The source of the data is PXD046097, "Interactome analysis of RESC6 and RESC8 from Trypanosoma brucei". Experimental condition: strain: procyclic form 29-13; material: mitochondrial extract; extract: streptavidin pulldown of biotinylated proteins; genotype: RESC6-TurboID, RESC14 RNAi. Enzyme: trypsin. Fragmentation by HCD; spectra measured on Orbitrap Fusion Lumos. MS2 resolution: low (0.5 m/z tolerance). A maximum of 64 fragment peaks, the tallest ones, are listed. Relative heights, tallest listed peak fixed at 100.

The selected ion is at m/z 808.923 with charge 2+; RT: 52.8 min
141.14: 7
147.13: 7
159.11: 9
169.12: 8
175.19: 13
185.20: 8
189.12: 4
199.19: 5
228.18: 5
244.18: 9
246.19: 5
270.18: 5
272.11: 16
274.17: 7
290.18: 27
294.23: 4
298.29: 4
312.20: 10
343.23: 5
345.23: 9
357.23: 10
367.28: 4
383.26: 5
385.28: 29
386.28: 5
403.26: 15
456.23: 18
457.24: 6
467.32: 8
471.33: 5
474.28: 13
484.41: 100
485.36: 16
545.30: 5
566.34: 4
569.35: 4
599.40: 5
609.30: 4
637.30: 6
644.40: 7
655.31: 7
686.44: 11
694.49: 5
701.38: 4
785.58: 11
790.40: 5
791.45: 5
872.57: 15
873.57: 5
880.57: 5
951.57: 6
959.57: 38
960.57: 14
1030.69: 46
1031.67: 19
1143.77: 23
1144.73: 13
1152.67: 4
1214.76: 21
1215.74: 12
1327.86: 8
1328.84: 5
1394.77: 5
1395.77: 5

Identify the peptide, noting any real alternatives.
EC(cam)IALASSVSDPLVR
Match probability: 99%
Alternative assignments: none close

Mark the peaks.
484.41: y4, 1030.69: y10, 959.57: y9, 385.28: b3-H2O, 290.18: b2, 1143.77: y11, 1214.76: y12, 1031.67: y10 iso1, 456.23: b4-H2O, 485.36: y4 iso1, 272.11: b2-H2O, 872.57: y8, 403.26: b3, 960.57: y9 iso1, 175.19: y1, 474.28: b4, 1144.73: y11 iso1, 1215.74: y12 iso1, 686.44: y6, 785.58: y7, 1327.86: y13, 467.32: y4-NH3, 274.17: y2, 386.28: b3-H2O iso1, 1328.84: y13 iso1, 599.40: y5, 873.57: y8 iso1, 471.33: y9-H2O++, 569.35: b5-H2O

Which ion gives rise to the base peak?
At m/z 484.41 the ion is y4, which denotes the last 4 residues (PLVR), charge 1+.